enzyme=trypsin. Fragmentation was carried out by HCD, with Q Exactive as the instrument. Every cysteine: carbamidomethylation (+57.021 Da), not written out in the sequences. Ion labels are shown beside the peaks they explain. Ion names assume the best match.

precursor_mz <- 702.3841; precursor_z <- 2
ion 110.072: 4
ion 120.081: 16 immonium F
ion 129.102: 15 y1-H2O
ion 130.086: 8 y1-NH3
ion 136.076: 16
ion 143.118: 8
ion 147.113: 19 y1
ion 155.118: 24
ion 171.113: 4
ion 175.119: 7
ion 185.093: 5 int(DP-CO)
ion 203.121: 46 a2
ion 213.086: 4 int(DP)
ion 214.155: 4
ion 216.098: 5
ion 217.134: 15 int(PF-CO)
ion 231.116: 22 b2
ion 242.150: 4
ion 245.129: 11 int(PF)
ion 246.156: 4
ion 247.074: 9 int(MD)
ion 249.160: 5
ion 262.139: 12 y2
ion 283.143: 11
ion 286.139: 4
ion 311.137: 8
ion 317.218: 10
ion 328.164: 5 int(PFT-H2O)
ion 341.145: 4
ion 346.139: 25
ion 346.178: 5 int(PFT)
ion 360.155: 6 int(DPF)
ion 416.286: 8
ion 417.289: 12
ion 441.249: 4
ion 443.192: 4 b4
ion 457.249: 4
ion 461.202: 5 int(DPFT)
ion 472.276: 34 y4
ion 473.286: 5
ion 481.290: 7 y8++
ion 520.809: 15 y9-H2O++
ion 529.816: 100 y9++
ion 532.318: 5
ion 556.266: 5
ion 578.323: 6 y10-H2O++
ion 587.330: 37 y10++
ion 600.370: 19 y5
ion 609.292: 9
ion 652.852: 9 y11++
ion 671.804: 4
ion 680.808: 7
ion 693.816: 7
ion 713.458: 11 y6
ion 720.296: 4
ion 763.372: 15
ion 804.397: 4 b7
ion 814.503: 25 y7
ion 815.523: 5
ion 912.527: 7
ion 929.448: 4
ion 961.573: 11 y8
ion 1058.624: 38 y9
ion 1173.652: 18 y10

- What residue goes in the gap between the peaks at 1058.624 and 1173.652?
  The gap equals 115.028 and corresponds to aspartate (D), which has a residue mass of 115.027.

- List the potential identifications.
  VMDPFTIKPIDK
Chance of being right: 99%

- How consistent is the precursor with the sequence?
  Using the theoretical m/z of 702.3838, one obtains an error of +0.4 ppm.

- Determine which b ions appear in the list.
  b2, b4 and b7.